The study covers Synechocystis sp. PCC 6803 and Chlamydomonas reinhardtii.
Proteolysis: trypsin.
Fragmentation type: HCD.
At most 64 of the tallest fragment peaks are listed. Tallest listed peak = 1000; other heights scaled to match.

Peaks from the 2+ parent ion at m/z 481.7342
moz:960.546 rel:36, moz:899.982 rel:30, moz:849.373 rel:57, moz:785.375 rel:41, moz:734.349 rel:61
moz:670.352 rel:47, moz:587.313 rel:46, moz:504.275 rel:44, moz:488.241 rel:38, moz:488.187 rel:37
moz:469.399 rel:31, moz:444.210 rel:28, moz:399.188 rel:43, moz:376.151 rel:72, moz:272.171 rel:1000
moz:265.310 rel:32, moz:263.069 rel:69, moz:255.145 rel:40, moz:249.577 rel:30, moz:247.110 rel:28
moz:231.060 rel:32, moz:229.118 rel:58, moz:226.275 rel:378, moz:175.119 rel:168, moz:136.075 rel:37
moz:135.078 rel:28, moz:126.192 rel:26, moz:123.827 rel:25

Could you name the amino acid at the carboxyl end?
Residue: arginine (R).

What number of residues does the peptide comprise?
8 amino acid residues.

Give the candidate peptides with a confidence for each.
LDM[Oxidation]VTDPR - high, 99%

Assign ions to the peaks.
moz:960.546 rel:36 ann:?, moz:899.982 rel:30 ann:?, moz:849.373 rel:57 ann:y7, moz:785.375 rel:41 ann:y7-CH4SO, moz:734.349 rel:61 ann:y6
moz:670.352 rel:47 ann:y6-CH4SO, moz:587.313 rel:46 ann:y5, moz:504.275 rel:44 ann:?, moz:488.241 rel:38 ann:y4, moz:488.187 rel:37 ann:?
moz:469.399 rel:31 ann:?, moz:444.210 rel:28 ann:?, moz:399.188 rel:43 ann:?, moz:376.151 rel:72 ann:b3, moz:272.171 rel:1000 ann:y2
moz:265.310 rel:32 ann:?, moz:263.069 rel:69 ann:int DM[Oxidation], moz:255.145 rel:40 ann:y2-NH3, moz:249.577 rel:30 ann:?, moz:247.110 rel:28 ann:int M[Oxidation]V
moz:231.060 rel:32 ann:?, moz:229.118 rel:58 ann:b2, moz:226.275 rel:378 ann:?, moz:175.119 rel:168 ann:y1, moz:136.075 rel:37 ann:?
moz:135.078 rel:28 ann:?, moz:126.192 rel:26 ann:?, moz:123.827 rel:25 ann:?

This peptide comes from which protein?
Rubisco LSMT substrate-binding domain-containing protein (CHLRE_09g388500v5, A0A2K3DDP1, Chlamydomonas reinhardtii), residues 526 to 533.